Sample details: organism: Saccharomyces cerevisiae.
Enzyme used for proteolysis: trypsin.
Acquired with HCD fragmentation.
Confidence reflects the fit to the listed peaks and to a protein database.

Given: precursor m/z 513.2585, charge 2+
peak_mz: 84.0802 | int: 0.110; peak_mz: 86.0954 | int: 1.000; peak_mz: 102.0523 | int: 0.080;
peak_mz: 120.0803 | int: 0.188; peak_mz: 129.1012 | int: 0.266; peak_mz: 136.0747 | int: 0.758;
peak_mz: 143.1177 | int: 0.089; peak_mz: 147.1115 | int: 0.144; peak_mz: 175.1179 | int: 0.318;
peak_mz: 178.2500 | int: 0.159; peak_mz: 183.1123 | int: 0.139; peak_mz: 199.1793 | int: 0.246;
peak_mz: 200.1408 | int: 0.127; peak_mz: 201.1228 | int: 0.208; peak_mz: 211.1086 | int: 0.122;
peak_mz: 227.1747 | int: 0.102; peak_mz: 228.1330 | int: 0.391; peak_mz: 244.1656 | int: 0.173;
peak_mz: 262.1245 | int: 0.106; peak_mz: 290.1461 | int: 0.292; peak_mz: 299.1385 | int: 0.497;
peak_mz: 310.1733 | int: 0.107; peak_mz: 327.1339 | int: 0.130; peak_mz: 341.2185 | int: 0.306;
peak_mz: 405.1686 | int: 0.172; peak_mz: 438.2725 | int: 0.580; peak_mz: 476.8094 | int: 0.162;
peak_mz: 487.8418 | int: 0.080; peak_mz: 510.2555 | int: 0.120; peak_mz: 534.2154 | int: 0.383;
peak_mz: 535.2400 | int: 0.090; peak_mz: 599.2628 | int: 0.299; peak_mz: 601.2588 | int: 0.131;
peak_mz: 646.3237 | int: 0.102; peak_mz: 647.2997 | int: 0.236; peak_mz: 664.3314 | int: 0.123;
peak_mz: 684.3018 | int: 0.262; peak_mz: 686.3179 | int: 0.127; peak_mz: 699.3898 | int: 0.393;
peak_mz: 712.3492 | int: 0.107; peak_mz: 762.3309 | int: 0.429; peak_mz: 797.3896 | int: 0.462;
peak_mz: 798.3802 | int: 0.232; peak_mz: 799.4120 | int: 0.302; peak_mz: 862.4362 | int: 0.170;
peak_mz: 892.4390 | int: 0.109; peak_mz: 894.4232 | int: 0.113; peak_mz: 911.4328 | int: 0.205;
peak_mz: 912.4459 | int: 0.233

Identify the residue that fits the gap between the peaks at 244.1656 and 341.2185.
Between the peaks lies a gap of 97.0529, matching proline (P), for which the residue mass is 97.0528.

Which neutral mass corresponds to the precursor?
Take the m/z, subtract 1.00728, multiply what remains by 2, and you get 1024.502 Da.

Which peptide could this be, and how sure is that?
YYFNPPPK
Probability correct: 99%

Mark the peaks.
mz,ion
147.11,y1
244.17,y2
341.22,y3
438.27,y4
699.39,y6
862.44,y7
327.13,b2
129.10,y1-H2O
299.14,a2
84.08,K-NH3 immonium
120.08,F immonium
136.07,Y immonium

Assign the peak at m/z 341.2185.
The identity of the m/z 341.2185 peak is y3: the last 3 residues (PPK), charge 1+.

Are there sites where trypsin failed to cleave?
It has none.

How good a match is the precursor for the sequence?
theoretical_mz=513.2582; error=+0.6 ppm.